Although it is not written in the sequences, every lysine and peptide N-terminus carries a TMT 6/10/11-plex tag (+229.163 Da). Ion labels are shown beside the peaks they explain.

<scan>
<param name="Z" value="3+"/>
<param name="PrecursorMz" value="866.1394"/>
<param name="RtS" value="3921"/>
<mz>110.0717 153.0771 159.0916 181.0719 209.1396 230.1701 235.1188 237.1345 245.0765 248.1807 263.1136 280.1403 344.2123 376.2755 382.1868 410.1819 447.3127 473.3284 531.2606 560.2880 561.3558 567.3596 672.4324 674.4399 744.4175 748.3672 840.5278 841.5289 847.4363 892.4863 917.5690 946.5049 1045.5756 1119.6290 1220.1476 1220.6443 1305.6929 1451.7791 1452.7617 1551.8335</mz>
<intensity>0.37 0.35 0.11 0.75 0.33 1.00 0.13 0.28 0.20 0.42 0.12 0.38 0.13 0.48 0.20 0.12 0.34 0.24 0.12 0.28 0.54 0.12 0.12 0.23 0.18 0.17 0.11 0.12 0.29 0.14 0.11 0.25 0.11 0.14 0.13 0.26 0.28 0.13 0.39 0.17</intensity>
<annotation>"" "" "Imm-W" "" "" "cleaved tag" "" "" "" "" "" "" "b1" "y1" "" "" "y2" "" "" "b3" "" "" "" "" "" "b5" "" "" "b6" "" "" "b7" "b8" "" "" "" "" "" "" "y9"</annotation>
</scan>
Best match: NTDTSVVVTWEESKDAK - 99%
Mods: only the fixed ones | Chemical formula: C105[13C]12H189N24[15N]3O38 | Intensity explained: 32% | From protein: Myomesin-1 (MYOM1, A0A9L0SLX0) | Measured neutral mass: 2595.396 Da

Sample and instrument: The sample was prepared from Equus caballus. Conditions of this sample: strain: Warmblood; material: gluteus medius muscle; mixed groups: myofibrillar myopathy and control horses in one TMT10 set; extract: RIPA buffer protein extract, tryptic peptides. Digestion of the proteins employed trypsin. Acquisition instrument: Q Exactive HF.